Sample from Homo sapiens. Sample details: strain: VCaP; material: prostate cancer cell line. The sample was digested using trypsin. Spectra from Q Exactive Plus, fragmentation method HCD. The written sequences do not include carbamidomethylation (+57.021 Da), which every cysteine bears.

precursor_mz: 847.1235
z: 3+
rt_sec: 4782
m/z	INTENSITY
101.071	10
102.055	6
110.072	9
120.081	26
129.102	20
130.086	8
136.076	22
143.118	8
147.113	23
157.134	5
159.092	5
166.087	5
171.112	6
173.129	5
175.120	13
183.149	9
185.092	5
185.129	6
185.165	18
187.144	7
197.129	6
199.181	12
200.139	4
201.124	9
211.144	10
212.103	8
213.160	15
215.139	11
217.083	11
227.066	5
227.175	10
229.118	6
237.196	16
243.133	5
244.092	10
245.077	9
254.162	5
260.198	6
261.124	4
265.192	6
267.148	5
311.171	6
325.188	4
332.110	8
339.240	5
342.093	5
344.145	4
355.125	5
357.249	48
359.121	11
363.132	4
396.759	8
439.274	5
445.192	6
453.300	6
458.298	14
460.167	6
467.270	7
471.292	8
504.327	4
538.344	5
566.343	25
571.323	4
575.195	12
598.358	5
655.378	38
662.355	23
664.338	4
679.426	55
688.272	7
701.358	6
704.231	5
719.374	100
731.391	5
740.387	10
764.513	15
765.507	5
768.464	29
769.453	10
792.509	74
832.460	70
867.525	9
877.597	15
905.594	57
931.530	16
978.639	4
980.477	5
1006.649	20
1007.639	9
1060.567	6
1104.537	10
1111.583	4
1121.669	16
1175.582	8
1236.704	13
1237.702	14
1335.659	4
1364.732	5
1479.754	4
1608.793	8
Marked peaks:
y1 +K: 147.113
y2 +L: 260.198
y3 +P: 357.249
y4 +T: 458.298
y6 +GM[Oxidation]: 662.355
y7 +G: 719.374
y8 +L: 832.460
y9 +V: 931.530
y10 +E: 1060.567
y11 +D: 1175.582
b2 +RP: 254.162
b4 +NV: 467.270
b5 +V: 566.343
b6 +L: 679.426
b7 +L: 792.509
b7++: 396.759
b8 +L: 905.594
b8++: 453.300
b9 +T: 1006.649
b10 +D: 1121.669
b11 +D: 1236.704
b13++ +QD: 740.387
y1-H2O: 129.102
y1-NH3: 130.086
y3-H2O: 339.240
y6-CH4SO: 598.358
y7-CH4SO: 655.378
y7-H2O: 701.358
y8-CH4SO: 768.464
y9-CH4SO: 867.525
b13-H2O++: 731.391
a4: 439.274
a5: 538.344
a7: 764.513
a8: 877.597
int. LG-CO: 143.118
int. LG: 171.112
int. PL-CO: 183.149
int. VL-CO: 185.165
int. LT-CO: 187.144
int. LT-H2O: 197.129
int. LL-CO: 199.181
int. EV-CO: 201.124
int. PL: 211.144
int. PN: 212.103
int. VL: 213.160
int. LT: 215.139
int. TD: 217.083
int. DE-H2O: 227.066
int. LL: 227.175
int. EV: 229.118
int. DQ: 244.092
int. DE: 245.077
int. PNV: 311.171
int. TDD: 332.110
int. DEV: 344.145
int. DDQ: 359.121
int. GGM[Oxidation]T: 363.132
int. LTDD: 445.192
int. TDDQ: 460.167
immonium Q: 101.071
immonium E: 102.055
b11 13C: 1237.702
Best candidate: RPNVVLLLTDDQDEVLGGM[Oxidation]TPLK (99%)
PTMs: oxidation on M19; Error: +4.9 ppm; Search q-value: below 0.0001; Source protein: N-acetylglucosamine-6-sulfatase (GNS, P15586); Location: 46-68; Organism: Homo sapiens; Order taken from the database: R1-P2, N3-V4, G18-M19